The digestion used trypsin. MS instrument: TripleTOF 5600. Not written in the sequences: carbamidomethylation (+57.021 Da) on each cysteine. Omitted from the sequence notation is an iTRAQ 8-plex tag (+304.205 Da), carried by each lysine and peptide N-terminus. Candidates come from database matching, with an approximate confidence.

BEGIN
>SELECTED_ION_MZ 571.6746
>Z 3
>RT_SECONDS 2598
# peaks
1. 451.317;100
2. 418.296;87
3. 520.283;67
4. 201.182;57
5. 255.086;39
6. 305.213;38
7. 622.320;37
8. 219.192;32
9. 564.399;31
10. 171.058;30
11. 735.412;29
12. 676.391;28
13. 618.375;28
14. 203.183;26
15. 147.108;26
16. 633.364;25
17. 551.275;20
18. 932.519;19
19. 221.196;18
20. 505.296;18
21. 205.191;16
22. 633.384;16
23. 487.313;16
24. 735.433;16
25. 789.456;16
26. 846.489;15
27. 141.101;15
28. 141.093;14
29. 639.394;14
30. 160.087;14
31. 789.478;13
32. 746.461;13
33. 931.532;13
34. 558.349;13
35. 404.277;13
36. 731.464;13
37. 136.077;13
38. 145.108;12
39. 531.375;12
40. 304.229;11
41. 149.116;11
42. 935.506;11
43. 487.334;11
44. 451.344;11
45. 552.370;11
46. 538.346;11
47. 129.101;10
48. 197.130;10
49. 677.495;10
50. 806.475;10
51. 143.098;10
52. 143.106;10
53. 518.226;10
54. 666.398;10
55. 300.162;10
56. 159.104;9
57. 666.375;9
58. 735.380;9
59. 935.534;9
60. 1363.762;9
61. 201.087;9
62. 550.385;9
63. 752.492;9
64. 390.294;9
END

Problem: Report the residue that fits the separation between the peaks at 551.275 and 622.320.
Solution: Spacing 71.045 -> alanine (A), residue mass 71.037.

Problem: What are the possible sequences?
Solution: MDAILTEAIK
ID confidence: 99%

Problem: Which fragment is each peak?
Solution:
- 305.21: whole tag
- 451.32: y1
- 551.28: b2
- 564.40: y2
- 622.32: b3
- 639.39: y9++
- 735.41: b4
- 746.46: y4-H2O
- 931.53: b6-H2O

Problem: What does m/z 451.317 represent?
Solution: You are looking at y1 at m/z 451.317, which corresponds to the last residue (K), charge 1+.

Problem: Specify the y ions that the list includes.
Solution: y1, y2 and y9.

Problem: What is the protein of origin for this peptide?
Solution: Heterochromatin protein 1-binding protein 3 (Hp1bp3, Q3TEA8), residues 163 to 172.